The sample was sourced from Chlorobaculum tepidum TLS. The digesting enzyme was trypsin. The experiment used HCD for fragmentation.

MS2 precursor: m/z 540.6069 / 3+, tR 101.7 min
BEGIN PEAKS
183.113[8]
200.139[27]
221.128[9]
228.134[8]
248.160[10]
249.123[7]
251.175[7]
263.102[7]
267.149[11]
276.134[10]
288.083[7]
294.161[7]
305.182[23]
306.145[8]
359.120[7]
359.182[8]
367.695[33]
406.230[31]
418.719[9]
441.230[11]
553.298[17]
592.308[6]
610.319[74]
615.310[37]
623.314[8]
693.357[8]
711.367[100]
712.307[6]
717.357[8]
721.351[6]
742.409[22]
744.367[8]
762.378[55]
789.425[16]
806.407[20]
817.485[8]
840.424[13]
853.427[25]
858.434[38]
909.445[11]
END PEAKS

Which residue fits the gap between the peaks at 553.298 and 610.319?
Spacing 57.021 -> glycine (G), residue mass 57.021.

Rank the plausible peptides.
- KKDDGAFFTGFTGTK (confident)

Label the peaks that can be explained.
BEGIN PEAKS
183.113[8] n/a
200.139[27] n/a
221.128[9] FT-28 internal
228.134[8] n/a
248.160[10] y2
249.123[7] FT internal
251.175[7] n/a
263.102[7] n/a
267.149[11] n/a
276.134[10] GAF internal
288.083[7] DDG internal
294.161[7] n/a
305.182[23] y3
306.145[8] FTG internal
359.120[7] DDGA internal
359.182[8] n/a
367.695[33] n/a
406.230[31] y4
418.719[9] n/a
441.230[11] n/a
553.298[17] y5
592.308[6] y6-18
610.319[74] y6
615.310[37] b6
623.314[8] n/a
693.357[8] y7-18
711.367[100] y7
712.307[6] n/a
717.357[8] n/a
721.351[6] n/a
742.409[22] n/a
744.367[8] b7-18
762.378[55] b7
789.425[16] n/a
806.407[20] n/a
817.485[8] n/a
840.424[13] y8-18
853.427[25] n/a
858.434[38] y8
909.445[11] b8
END PEAKS

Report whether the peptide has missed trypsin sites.
Cleavage did not occur after K1 and K2; the total is 2.

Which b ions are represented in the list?
b6, b7 and b8.

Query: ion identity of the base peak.
m/z 711.367 is due to y7, that is, the last 7 residues (TGFTGTK), charge 1+.